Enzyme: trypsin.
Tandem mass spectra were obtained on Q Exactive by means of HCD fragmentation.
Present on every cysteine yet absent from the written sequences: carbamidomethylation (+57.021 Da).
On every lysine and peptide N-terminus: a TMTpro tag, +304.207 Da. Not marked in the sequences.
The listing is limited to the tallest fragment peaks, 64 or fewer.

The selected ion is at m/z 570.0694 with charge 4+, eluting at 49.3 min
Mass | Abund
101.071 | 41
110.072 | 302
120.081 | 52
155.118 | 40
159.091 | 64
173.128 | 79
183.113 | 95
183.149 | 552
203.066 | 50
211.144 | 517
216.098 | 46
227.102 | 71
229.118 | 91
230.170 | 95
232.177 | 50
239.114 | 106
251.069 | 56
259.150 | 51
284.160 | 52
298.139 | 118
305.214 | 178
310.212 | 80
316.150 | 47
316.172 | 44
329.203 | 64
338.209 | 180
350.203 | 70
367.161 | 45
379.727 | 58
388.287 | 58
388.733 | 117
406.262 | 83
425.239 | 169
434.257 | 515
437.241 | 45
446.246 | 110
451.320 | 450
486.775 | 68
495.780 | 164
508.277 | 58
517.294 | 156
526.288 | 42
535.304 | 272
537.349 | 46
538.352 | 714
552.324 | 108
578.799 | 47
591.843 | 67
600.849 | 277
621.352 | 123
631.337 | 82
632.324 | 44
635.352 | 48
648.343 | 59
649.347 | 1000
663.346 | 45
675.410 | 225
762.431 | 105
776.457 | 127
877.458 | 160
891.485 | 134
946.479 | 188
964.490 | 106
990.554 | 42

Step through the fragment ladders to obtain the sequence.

The precursor, m/z 570.0694 with charge state 4+, has neutral mass 2276.248 Da.

y ions: C-terminus first, starting mass water plus a proton (19.018):
y1 451.320: +432.302 = K(+304.21)
y2 538.352: +87.032 = S
y3 675.410: +137.058 = H
y4 776.457: +101.047 = T
y5 891.485: +115.028 = D
y6 990.554: +99.069 = V
Subtract the last y ion from the whole peptide (MH+): 1286.70 = an open gap

Reading the b ions from the N-terminus, with a proton (1.007) as the start:
b1 434.257: +433.250 = E with the terminal +304.21
b2 535.304: +101.047 = T
b3 649.347: +114.043 = N
b4 762.431: +113.084 = L/I
b5 877.458: +115.027 = D
b6 964.490: +87.032 = S

From b 964.490, y 990.554 and the neutral mass: 323.22 = an open gap

Partial sequence: ETNLDS<gap 323.22>VDTHSK. L stands for leucine or isoleucine, which have the same mass.

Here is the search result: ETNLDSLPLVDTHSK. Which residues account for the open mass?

323.22 = LPL (calculated 323.221)
The whole peptide comes to 2276.251 Da, against 2276.248 measured.

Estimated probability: 0.99
Annotation:
y1	451.320
y2	538.352
y3	675.410
y3^2+	338.209
y4	776.457
y4^2+	388.733
y5	891.485
y5^2+	446.246
y6	990.554
y6^2+	495.780
y7^2+	552.324
y8^2+	600.849
b1	434.257
b2	535.304
b3	649.347
b4	762.431
b5	877.458
b6	964.490
y3-H2O^2+	329.203
y4-H2O^2+	379.727
y5-H2O^2+	437.241
y6-H2O^2+	486.775
y8-H2O^2+	591.843
b2-H2O	517.294
b3-H2O	631.337
b3-NH3	632.324
b6-H2O	946.479
a1	406.262
a3	621.352
int(LP-CO)	183.149
int(DS)	203.066
int(LP)	211.144
int(TN)	216.098
int(LD)	229.118
int(TH)	239.114
int(LDS-H2O)	298.139
int(PLV)	310.212
int(LDS)	316.150
int(PLVD)	425.239
int(PLVDT)	526.288
int(PLVDTH)	663.346
imm. H	110.072
whole tag	305.214